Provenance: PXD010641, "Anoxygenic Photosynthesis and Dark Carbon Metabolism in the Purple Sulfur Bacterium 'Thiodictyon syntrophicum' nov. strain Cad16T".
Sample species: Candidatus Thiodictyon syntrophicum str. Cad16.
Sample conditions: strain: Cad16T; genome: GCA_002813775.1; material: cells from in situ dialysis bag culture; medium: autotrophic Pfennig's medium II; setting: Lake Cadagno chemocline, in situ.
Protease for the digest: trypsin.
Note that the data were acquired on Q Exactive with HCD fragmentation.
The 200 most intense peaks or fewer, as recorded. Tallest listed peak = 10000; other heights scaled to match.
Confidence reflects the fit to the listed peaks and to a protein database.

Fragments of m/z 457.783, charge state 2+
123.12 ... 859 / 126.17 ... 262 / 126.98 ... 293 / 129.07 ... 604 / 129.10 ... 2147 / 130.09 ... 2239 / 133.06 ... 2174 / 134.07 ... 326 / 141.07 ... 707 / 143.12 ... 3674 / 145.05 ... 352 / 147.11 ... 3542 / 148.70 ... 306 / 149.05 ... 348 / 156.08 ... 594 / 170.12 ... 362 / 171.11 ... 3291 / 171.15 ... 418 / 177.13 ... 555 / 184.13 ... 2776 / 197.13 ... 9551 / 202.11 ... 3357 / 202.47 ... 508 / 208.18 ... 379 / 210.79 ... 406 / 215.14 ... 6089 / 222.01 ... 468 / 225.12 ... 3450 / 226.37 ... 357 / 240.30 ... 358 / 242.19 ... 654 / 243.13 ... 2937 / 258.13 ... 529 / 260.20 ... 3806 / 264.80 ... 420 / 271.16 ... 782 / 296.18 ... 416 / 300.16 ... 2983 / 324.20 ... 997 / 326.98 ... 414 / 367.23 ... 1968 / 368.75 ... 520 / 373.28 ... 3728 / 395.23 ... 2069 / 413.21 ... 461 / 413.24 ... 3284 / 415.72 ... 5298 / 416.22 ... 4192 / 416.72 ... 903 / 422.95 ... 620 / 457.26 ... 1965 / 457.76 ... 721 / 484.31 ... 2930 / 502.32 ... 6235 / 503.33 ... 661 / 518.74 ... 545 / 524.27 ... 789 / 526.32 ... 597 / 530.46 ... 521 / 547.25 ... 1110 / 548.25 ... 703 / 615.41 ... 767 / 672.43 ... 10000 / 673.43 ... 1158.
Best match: ELGLELLK (secure, 99%)
Modified residues: none; Chemical formula: C42H75N9O13; Monoisotopic mass: 913.5484 Da; Explained intensity: 57%; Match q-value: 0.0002; Protein: Translation initiation factor IF-3 (infC, A0A2K8UDM5); Order not shown by the fragments: E1-L2
Peaks accounted for:
m/z 129.10: y1-H2O
m/z 130.09: y1-NH3
m/z 143.12: internal-LG-CO
m/z 147.11: y1
m/z 171.11: internal-LG
m/z 215.14: a2
m/z 225.12: b2-H2O
m/z 242.19: y2-H2O
m/z 243.13: b2
m/z 260.20: y2
m/z 300.16: b3
m/z 373.28: y3
m/z 395.23: b4-H2O
m/z 413.24: b4
m/z 484.31: y4-H2O
m/z 502.32: y4
m/z 503.33: y4 isotope
m/z 524.27: b5-H2O
m/z 615.41: y5
m/z 672.43: y6
m/z 673.43: y6 isotope